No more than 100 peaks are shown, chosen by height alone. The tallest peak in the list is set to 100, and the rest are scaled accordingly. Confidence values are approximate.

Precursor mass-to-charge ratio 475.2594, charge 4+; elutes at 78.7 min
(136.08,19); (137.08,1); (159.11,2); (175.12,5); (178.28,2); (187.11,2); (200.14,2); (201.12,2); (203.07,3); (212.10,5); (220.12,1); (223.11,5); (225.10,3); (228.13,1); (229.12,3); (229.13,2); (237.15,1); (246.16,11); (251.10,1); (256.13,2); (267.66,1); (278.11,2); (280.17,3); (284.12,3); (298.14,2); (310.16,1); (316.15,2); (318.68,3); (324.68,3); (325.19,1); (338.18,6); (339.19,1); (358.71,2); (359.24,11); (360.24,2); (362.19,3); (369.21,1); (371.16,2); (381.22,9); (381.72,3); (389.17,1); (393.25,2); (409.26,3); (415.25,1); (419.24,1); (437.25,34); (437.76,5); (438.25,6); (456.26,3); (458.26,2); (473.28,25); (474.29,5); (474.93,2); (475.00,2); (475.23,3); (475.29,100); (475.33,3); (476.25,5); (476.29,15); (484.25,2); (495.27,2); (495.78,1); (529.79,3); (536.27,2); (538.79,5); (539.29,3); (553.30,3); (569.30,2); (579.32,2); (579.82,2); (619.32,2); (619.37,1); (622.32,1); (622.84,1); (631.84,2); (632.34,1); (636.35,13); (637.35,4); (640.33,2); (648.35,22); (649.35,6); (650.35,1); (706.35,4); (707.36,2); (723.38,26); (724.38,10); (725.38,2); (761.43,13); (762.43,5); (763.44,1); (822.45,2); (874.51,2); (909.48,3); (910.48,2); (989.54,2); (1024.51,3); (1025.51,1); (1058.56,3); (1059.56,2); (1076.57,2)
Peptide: HSLVPNLLDSVSYNLAR [confident, 99%]
Mods: none
Elemental formula: C84H136N24O26
Matched intensity: 70%
Backbone bonds with an ion: 15 of 16
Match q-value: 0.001
From protein: Phenylalanine--tRNA ligase beta subunit (pheT, P17922)
Residues: 555-571
Organism: Bacillus subtilis
Observed mass: 1897.008 Da
Order not shown by the fragments: H1-S2
Marked peaks: 136.08 [imm. Y]; 137.08 [imm. Y+i]; 159.11 [internal SV-28]; 175.12 [y1]; 187.11 [internal SV]; 200.14 [internal NL-28]; 201.12 [internal SL]; 203.07 [internal DS]; 212.10 [internal PN]; 223.11 [internal SY-28]; 225.10 [b2]; 228.13 [internal NL]; 229.12 [internal LD]; 229.13 [y2-17]; 237.15 [y4^2]; 246.16 [y2]; 251.10 [internal SY]; 267.66 [b5^2]; 278.11 [internal YN]; 298.14 [internal LDS-18]; 310.16 [y5-17^2]; 316.15 [internal LDS]; 318.68 [y5^2]; 324.68 [b6^2]; 325.19 [internal PNL]; 338.18 [b3]; 339.19 [b3+i]; 359.24 [y3]; 360.24 [y3+i]; 362.19 [y6^2]; 381.22 [b7^2]; 381.72 [b7^2+i]; 389.17 [internal DSVS]; 409.26 [a4]; 419.24 [b4-18]; 437.25 [b4]; 437.76 [b8^2]; 438.25 [b4+i]; 456.26 [y4-17]; 473.28 [y4]; 474.29 [y4+i]; 495.27 [b9^2]; 495.78 [b9^2+i]; 529.79 [b10-18^2]; 538.79 [b10^2]; 539.29 [b10^2+i]; 553.30 [internal PNLLD]; 569.30 [y10^2]; 579.32 [b11-18^2]; 579.82 [b11-18^2+i]; 619.32 [y5-17]; 622.84 [b12-18^2]; 631.84 [b12^2]; 632.34 [b12^2+i]; 636.35 [y5]; 637.35 [y5+i]; 640.33 [internal PNLLDS]; 648.35 [b6]; 649.35 [b6+i]; 650.35 [b6+2i]; 706.35 [y6-17]; 707.36 [y6-17+i]; 723.38 [y6]; 724.38 [y6+i]; 725.38 [y6+2i]; 761.43 [b7]; 762.43 [b7+i]; 763.44 [b7+2i]; 822.45 [y7]; 874.51 [b8]; 909.48 [y8]; 910.48 [y8+i]; 989.54 [b9]; 1024.51 [y9]; 1025.51 [y9+i]; 1058.56 [b10-18]; 1059.56 [b10-18+i]; 1076.57 [b10]

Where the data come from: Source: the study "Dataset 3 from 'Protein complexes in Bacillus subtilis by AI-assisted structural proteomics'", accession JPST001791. Species sampled: Bacillus subtilis subsp. subtilis str. 168. Sample details: strain: 168; material: cells, soluble proteome; treatment: in-cell crosslinking with DSSO; extract: crosslinked peptides enriched by cation exchange and size exclusion chromatography. Protein digestion was performed with trypsin. Spectra from Orbitrap Fusion Lumos.